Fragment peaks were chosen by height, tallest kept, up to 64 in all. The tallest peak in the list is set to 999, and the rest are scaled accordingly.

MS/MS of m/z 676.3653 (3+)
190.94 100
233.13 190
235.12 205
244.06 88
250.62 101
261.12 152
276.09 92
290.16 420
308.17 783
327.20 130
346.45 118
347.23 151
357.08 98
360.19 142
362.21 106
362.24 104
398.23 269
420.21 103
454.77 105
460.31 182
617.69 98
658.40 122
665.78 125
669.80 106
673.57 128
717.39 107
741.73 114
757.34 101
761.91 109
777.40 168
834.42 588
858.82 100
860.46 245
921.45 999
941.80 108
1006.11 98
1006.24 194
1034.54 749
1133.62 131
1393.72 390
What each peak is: y3 +TVK 347.23; y4 +L 460.31; y7 +SDD 777.40; y8 +G 834.42; y9 +S 921.45; y10 +L 1034.54; y13 +PYV 1393.72; y16²⁺ +PTK 860.46; b3 +AVH 308.17; b3-H2O 290.16; int(PY-CO) 233.13; int(HP) 235.12; int(PY) 261.12; int(PTK) 327.20; int(PYV) 360.19
Best match: AVHPTKPYVLSGSDDLTVK (confidence 99%)
Monoisotopic mass: 2026.0735 Da
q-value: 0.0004
Cleavage: one end was not made by the enzyme

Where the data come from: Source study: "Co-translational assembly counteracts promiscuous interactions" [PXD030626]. Derived from Saccharomyces cerevisiae. Sample conditions: material: affinity pull-down eluate. Digestion of the proteins employed trypsin. Instrument of acquisition: Orbitrap Fusion Lumos. Where isotope peaks gave a fragment's charge, it was converted to its singly charged m/z.